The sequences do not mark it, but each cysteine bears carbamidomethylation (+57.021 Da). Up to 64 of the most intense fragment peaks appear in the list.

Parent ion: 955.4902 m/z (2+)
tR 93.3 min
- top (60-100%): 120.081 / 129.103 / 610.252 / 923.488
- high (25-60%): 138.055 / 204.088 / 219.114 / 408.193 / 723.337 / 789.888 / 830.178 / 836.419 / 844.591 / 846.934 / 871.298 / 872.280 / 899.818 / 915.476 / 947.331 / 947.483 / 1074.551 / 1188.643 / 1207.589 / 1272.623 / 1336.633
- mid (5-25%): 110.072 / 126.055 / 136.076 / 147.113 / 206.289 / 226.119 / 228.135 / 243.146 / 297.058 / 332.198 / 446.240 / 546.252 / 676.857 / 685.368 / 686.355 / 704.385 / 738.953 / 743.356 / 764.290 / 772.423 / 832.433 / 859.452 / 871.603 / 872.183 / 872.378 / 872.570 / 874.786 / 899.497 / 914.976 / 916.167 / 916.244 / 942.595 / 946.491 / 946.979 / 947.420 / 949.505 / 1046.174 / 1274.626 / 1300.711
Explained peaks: 147.113 = y1 +K; 408.193 = y3 +M(+15.99)N; 610.252 = y5 +SD; 723.337 = y6 +L; 836.419 = y7 +L; 949.505 = y8 +I; 1207.589 = y10 +EE; 1336.633 = y11 +E; 789.888 = y13++ +NK; 219.114 = b2 +FA; 332.198 = b3 +I; 446.240 = b4 +N; 1074.551 = b9; 1300.711 = b11 +LL; 129.103 = y1-H2O; 243.146 = y2-H2O; 546.252 = y5-CH4SO; 772.423 = y7-CH4SO; 685.368 = b6-H2O; 686.355 = b6-NH3; 923.488 = precursor-CH4SO++; 946.979 = precursor-NH3++; 120.081 = immonium F
Best match: FAINKEEEILLSDM(+15.99)NK (99%)
Molecular formula: C83H136N20O29S
Calculated mass: 1908.9503 Da
Intensity explained: 48%
Cleavages seen: 11 of 15
Protein match: Bifunctional 3'-5' exonuclease/ATP-dependent helicase WRN (WRN, Q14191)
Position in protein: 237-252
Taxon: Homo sapiens
Residues whose order the peaks leave open: F1-A2, S12-D13, M14-N15

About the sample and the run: Derived from Homo sapiens. Conditions of this sample: strain: SH-SY5Y; material: cells; genotype: tetracycline-inducible TrkA expression, induced; treatment: NGF, unstimulated control (SILAC mix); method: Q Exactive, triple SILAC labelling; extract: TrkA interactome pull-down; silac time points: 0, 5, 10 min. The protease used was trypsin. Fragmentation by HCD.